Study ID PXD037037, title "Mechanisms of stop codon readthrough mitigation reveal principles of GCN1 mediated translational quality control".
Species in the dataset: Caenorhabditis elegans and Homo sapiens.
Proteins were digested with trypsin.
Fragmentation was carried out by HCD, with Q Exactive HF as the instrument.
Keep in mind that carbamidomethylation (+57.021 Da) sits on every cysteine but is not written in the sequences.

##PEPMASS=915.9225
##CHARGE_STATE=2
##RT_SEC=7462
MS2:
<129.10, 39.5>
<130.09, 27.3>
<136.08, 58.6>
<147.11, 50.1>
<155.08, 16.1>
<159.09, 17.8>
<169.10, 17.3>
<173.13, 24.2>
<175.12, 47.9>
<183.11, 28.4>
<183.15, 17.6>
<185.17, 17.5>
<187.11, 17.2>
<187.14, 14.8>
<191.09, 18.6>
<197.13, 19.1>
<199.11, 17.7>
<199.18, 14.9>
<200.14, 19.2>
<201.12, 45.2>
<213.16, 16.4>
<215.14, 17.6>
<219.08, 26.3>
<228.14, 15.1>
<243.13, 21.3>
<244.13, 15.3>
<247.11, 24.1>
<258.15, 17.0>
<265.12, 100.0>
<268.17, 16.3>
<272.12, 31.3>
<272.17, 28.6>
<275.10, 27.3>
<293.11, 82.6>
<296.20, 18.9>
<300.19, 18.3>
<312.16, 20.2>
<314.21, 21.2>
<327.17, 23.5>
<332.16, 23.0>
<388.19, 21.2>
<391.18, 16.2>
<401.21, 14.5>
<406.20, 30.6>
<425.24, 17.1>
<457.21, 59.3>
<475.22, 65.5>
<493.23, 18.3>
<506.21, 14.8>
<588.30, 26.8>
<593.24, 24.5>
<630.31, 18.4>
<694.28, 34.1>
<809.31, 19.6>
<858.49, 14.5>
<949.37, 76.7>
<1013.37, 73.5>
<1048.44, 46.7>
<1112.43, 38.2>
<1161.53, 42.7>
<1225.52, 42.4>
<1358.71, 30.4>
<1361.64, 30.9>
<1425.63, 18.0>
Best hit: EYLSILVGM[+15.9949]DTSDDEK (confidence 99%)
Formula: C77H123N17O32S
Precursor mass error: +3.5 ppm
Matched intensity: 64%
Bond coverage: 12 of 15
Precursor neutral mass: 1829.830 Da
Order not shown by the fragments: E1-Y2, G8-M9, D14-E15
Marked peaks:
* 129.10 = y1-H2O
* 130.09 = y1-NH3
* 136.08 = imm Y
* 147.11 = y1
* 173.13 = int. LS-CO
* 183.11 = int. LS-H2O
* 185.17 = int. LV-CO
* 201.12 = int. LS
* 213.16 = int. LV
* 258.15 = y2-H2O
* 265.12 = a2
* 275.10 = b2-H2O
* 293.11 = b2
* 296.20 = int. LSI-H2O
* 314.21 = int. LSI
* 388.19 = b3-H2O
* 391.18 = y3
* 406.20 = b3
* 475.22 = b4-H2O
* 493.23 = b4
* 506.21 = y4
* 588.30 = b5-H2O
* 593.24 = y5
* 694.28 = y6
* 809.31 = y7
* 949.37 = y9-CH4SO
* 1013.37 = y9
* 1048.44 = y10-CH4SO
* 1112.43 = y10
* 1161.53 = y11-CH4SO
* 1225.52 = y11
* 1361.64 = y13-CH4SO
* 1425.63 = y13